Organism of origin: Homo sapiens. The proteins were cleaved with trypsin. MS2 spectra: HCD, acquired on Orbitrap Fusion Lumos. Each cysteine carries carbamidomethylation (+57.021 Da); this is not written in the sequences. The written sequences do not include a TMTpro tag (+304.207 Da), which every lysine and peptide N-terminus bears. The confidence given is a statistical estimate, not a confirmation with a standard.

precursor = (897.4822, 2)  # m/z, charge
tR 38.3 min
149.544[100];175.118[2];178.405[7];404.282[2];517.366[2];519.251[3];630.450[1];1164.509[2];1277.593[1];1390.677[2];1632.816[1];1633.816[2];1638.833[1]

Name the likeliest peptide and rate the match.
VLLSAVSGEDTQDR, probable

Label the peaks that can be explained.
  175.12 y(1)+
  404.28 b(1)+
  517.37 b(2)+
  519.25 y(4)+
  630.45 b(3)+
  1164.51 y(11)+
  1277.59 y(12)+
  1390.68 y(13)+

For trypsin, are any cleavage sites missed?
Count: 0.